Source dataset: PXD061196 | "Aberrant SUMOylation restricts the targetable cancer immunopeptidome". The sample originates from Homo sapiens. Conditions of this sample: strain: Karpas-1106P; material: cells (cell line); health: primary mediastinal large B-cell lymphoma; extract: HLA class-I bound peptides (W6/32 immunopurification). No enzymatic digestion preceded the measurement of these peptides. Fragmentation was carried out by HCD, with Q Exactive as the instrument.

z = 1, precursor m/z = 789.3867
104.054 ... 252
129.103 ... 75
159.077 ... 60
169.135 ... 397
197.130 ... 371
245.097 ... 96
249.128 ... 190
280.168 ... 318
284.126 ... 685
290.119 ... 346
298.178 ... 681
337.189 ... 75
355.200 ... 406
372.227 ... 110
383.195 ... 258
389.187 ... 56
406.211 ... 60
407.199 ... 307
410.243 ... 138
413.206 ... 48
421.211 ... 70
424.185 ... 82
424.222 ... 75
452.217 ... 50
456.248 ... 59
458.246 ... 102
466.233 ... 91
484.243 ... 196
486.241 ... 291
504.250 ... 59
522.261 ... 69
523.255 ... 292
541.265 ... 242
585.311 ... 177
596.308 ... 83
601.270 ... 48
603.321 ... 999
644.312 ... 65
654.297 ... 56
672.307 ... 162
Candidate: DAPVTGMV (confidence 0.99)
Modified residues: none
Theoretical neutral mass: 788.3738 Da
Precursor error: +7.1 ppm
Explained intensity: 85%
Bond coverage: 6 of 7
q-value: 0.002
From protein: ADP-ribosylation factor-binding protein GGA2 (GGA2, Q9UJY4)
Species: Homo sapiens
Observed mass: 788.379 Da
Residues whose order the peaks leave open: D1-A2
Marked peaks: {"y2": 249.128, "y4": 407.199, "y6": 603.321, "b3": 284.126, "b4": 383.195, "b5": 484.243, "b6": 541.265, "b7": 672.307, "y4-H2O": 389.187, "y6-H2O": 585.311, "b5-H2O": 466.233, "b6-H2O": 523.255, "b7-H2O": 654.297, "a2": 159.077, "a4": 355.200, "a5": 456.248, "a7": 644.312, "internal PV-CO": 169.135, "internal PV": 197.130, "internal PVT-H2O": 280.168, "internal TGM": 290.119, "internal PVT": 298.178, "internal PVTGM": 486.241, "imm M": 104.054}